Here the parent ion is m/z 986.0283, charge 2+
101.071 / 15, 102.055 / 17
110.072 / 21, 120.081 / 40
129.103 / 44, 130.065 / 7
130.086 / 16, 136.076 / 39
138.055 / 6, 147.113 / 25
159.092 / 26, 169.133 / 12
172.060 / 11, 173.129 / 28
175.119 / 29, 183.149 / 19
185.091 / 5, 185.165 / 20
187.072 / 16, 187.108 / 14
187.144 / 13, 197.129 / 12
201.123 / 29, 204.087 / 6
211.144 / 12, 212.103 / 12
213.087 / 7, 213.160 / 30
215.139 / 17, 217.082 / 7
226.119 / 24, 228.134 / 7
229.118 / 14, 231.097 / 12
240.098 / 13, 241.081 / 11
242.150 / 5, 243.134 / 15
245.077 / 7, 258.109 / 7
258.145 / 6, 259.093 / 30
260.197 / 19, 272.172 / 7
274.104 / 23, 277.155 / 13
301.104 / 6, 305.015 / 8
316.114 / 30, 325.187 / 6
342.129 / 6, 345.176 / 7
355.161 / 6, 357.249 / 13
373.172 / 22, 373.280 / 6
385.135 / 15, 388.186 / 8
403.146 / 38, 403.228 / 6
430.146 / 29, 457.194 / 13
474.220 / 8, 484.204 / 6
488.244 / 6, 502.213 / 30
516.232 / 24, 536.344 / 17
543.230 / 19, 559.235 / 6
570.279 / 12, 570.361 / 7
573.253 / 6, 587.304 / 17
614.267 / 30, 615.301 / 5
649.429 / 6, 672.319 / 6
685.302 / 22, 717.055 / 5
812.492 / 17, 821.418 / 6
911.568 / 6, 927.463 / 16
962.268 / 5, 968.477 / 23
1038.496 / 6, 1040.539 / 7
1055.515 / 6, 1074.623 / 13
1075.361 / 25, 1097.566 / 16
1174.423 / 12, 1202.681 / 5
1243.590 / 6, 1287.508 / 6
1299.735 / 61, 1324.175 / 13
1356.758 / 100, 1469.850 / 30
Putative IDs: {"VSGEEIGPGAYVYLYIIK": "firm"}
Formula: C94H143N19O27
Precursor mass error: +1.0 ppm
Explained intensity: 42%
Source protein: Endogenous retrovirus group 3 member 1 Env polyprotein (ERV3-1, Q14264)
Protein's organism: Homo sapiens
Neutral mass: 1970.042 Da
Annotation: {"102.055": "Imm-E", "129.103": "y1-H2O", "130.086": "y1-NH3", "136.076": "Imm-Y", "147.113": "y1", "187.108": "b2", "212.103": "int GPG", "226.119": "b3-H2O", "260.197": "y2", "274.104": "int SGE", "316.114": "int GEE", "325.187": "int IGPG", "345.176": "a4", "355.161": "b4-H2O", "373.172": "b4", "373.280": "y3", "403.146": "int SGEE", "474.220": "a5", "484.204": "b5-H2O", "502.213": "b5", "536.344": "y4", "587.304": "a6", "615.301": "b6", "649.429": "y5", "672.319": "b7", "812.492": "y6", "911.568": "y7", "1074.623": "y8", "1202.681": "y10", "1299.735": "y11", "1356.758": "y12", "1469.850": "y13"}

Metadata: This one is from Homo sapiens. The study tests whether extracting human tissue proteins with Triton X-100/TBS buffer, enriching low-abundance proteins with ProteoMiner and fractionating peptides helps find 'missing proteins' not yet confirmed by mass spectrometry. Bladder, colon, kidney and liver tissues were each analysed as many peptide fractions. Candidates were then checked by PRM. Recorded for this sample: material: bladder tissue; method: LC-MS/MS, Q Exactive HF. The enzyme used for digestion was trypsin. Fragmentation was carried out by HCD.